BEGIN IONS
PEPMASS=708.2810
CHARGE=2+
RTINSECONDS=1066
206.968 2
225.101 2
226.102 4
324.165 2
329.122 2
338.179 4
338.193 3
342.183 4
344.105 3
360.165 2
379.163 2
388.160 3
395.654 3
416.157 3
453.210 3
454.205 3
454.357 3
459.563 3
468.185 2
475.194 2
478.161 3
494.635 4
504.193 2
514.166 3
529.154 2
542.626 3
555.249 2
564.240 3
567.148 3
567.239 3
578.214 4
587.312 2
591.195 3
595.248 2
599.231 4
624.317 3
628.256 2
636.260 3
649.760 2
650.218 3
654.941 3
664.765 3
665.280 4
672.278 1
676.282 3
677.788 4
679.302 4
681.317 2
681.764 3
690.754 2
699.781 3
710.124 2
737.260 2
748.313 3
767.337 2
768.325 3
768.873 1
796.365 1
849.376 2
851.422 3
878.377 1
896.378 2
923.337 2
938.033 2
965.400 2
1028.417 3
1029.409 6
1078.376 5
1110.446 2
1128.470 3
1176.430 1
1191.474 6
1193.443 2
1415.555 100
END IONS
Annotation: b2 (225.101), y2 (338.179), a3 (360.165), b3 (388.160), y3 (453.210), y4-H2O (564.240), b5 (650.218), y10^2+ (664.765), prec-CH4SO^2+ (676.282), y5 (679.302), prec-NH3^2+ (699.781), b6 (737.260), y6-H2O (748.313), y7-CH4SO (849.376), y8 (1028.417), b9 (1078.376), y9 (1191.474), prec (1415.555)
Assignment: SHYDM[Oxidation]SPEDYR [confident]
Calculated mass: 1414.5459 Da
Precursor mass error: +1.1 ppm
Matched intensity: 52%
Cleavages seen: 7 of 10
Source protein: ROS/MUCR transcriptional regulator (CCNA_01418, A0A0H3C7B0)
Location: 101-111
Species: Caulobacter vibrioides
Order not fixed by the main ion series: D4-M5, P7-E8, Y10-R11

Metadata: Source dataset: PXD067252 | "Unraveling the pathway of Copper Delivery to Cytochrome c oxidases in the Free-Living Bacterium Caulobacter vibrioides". The sample analysed here came from Caulobacter vibrioides NA1000. The digest was prepared with trypsin. The instrument used was timsTOF Pro.